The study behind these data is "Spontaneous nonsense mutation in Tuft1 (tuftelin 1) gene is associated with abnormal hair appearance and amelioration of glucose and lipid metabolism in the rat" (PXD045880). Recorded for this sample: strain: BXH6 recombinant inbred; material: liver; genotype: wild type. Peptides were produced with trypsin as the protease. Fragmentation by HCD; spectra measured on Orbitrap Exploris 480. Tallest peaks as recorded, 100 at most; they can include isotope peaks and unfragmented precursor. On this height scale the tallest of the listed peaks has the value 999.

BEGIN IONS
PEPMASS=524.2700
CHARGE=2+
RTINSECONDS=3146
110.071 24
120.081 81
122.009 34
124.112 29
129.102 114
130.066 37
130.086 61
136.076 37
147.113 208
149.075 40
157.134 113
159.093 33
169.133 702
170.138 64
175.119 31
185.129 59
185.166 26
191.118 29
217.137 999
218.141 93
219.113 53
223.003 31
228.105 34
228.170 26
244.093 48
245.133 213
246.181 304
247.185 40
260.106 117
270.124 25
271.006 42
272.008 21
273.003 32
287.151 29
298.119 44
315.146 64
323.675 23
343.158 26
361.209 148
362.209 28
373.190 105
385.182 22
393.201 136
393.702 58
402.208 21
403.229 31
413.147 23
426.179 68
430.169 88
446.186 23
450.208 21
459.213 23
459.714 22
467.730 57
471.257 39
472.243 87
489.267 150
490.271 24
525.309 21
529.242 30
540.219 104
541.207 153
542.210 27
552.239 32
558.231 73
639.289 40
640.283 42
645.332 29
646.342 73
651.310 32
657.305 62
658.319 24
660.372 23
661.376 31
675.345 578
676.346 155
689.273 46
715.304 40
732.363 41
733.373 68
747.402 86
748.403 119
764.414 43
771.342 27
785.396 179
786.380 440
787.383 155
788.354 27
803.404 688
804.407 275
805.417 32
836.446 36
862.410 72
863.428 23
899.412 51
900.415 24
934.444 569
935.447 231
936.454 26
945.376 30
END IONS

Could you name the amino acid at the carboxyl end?
Lysine, written K.

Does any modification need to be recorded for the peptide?
No modification to report.

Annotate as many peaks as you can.
147.113: y1 | 246.181: y2 | 361.209: y3 | 489.267: y4 | 675.345: y5 | 803.404: y6 | 402.208: y6^2 | 934.444: y7 | 467.730: y7^2 | 245.133: b2 | 373.190: b3 | 129.102: y1-18 | 130.086: y1-17 | 228.170: y2-18 | 471.257: y4-18 | 472.243: y4-17 | 658.319: y5-17 | 785.396: y6-18 | 786.380: y6-17 | 393.201: y6-18^2 | 459.213: y7-17^2 | 217.137: a2 | 244.093: internal QD | 260.106: internal MQ | 287.151: internal QW-28 | 315.146: internal QW | 430.169: internal WQD | 446.186: internal MQW | 529.242: internal WQDV | 558.231: internal QWQD | 159.093: imm W | 218.141: a2 13C | 247.185: y2 13C | 362.209: y3 13C | 393.702: y6-18^2 13C | 459.714: y7-17^2 13C | 490.271: y4 13C | 676.346: y5 13C | 787.383: y6-17 13C | 804.407: y6 13C | 805.417: y6 13C2 | 935.447: y7 13C | 936.454: y7 13C2

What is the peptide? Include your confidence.
* IMQWQDVK | 99%

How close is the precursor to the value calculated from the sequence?
The theoretical value, m/z 524.2682, yields a relative error of +3.4 ppm.

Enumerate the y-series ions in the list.
y1, y2, y3, y4, y5, y6 and y7.

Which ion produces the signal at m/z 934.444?
It is y7 at m/z 934.444: the last 7 residues (MQWQDVK), charge 1+.